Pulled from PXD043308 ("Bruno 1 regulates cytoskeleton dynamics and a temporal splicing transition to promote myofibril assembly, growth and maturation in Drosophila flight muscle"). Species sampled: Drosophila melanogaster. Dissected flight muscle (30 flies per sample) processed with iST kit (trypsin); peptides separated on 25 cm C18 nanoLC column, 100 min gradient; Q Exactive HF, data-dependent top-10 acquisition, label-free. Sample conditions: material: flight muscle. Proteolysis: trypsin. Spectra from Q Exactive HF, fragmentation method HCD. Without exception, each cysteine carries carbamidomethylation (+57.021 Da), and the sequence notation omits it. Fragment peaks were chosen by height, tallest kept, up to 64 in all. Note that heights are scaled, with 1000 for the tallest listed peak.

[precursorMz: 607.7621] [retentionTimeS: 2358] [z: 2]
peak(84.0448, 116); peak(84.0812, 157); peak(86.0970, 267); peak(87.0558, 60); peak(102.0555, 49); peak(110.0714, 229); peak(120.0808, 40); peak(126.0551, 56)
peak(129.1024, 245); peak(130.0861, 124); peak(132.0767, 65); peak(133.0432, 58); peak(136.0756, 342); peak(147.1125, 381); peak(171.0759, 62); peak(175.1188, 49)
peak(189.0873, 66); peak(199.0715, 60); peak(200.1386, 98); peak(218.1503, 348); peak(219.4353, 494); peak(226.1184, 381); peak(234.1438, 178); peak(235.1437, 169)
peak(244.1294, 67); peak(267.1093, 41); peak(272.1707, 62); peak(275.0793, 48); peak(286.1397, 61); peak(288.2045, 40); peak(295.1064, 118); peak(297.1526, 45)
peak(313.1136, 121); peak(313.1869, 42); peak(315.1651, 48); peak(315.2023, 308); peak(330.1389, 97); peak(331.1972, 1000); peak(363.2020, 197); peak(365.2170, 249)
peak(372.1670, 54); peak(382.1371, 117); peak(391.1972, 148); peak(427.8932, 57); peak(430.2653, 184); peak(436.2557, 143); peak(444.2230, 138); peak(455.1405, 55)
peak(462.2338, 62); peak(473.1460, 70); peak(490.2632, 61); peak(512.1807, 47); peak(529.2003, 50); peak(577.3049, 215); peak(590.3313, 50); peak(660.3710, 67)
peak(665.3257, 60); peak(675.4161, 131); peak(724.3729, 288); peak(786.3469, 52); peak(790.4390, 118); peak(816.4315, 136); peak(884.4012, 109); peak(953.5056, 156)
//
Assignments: y3 = 331.1972; y1 = 147.1125; y6 = 724.3729; y1-H2O = 129.1024; y5 = 577.3049; y4 = 430.2653; y2 = 234.1438; imm(K-NH3) = 84.0812; y1-NH3 = 130.0861; b3-H2O = 313.1136; imm(E-H2O) = 84.0448; y7 = 884.4012; b4-H2O = 473.1460; y6-CH4SO = 660.3710; a2 = 189.0873; b2-H2O = 199.0715; imm(N) = 87.0558; imm(C(cam)) = 133.0432; int. CFM(+15.99) = 455.1405; a1 = 102.0555; y3-H2O = 313.1869; imm(F) = 120.0808
Best hit: ESNCFM(+15.99)VPSK
Chance of being right: 0.99
Chemical formula: C50H79N13O18S2
Mass error: -0.9 ppm
Explained intensity: 40%
Cleavages seen: 7 of 9
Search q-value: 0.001
Neutral mass: 1213.510 Da
Residues the ladder does not order: E1-N3